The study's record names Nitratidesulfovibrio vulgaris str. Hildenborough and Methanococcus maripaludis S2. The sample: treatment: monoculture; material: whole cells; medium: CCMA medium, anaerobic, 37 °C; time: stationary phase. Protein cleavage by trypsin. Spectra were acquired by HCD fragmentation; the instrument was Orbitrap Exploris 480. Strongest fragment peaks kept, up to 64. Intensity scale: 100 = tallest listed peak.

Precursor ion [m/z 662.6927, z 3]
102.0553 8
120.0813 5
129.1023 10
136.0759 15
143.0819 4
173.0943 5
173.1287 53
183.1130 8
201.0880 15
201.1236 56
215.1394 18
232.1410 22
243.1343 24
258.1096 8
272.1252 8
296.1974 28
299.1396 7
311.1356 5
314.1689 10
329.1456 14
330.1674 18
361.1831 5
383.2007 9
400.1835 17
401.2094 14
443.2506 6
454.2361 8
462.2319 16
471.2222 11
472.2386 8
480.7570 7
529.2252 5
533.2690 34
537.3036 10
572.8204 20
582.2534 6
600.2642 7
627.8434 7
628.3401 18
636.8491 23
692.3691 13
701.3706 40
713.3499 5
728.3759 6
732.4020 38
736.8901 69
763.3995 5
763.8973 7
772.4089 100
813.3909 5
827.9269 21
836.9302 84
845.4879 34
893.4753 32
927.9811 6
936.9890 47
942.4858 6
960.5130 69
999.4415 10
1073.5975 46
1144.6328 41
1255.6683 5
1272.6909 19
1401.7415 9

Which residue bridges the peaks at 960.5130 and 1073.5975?
With a residue mass of 113.0841, leucine or isoleucine (L/I) matches the gap of 113.0845.

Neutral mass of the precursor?
Using (m/z − 1.00728) × 3, the mass is 1985.056 Da.

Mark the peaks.
232.1410,y2
361.1831,y3
462.2319,y4
533.2690,y5
732.4020,y7
845.4879,y8
960.5130,y9
480.7570,y9(2+)
1073.5975,y10
537.3036,y10(2+)
1144.6328,y11
572.8204,y11(2+)
1272.6909,y12
636.8491,y12(2+)
1401.7415,y13
701.3706,y13(2+)
736.8901,y14(2+)
772.4089,y15(2+)
836.9302,y16(2+)
893.4753,y17(2+)
936.9890,y18(2+)
201.1236,b2
443.2506,b4
1255.6683,y12-17
627.8434,y12-18(2+)
628.3401,y12-17(2+)
692.3691,y13-18(2+)
728.3759,y14-17(2+)
763.3995,y15-18(2+)
763.8973,y15-17(2+)
827.9269,y16-18(2+)
927.9811,y18-18(2+)
183.1130,b2-18
296.1974,b3-18
173.1287,a2
143.0819,int AA
173.0943,int AT
201.0880,int EA
215.1394,int IE-28
243.1343,int IE
258.1096,int EQ
272.1252,int EAA
311.1356,int AEQ-18
314.1689,int IEA
329.1456,int AEQ
330.1674,int SIE
400.1835,int AAEQ
102.0553,Imm-E

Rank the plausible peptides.
#1 ISIEAAEQAIDLAKATEGR | 99%

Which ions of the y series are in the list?
y2, y3, y4, y5, y7, y8, y9, y10, y11, y12, y13, y14, y15, y16, y17 and y18.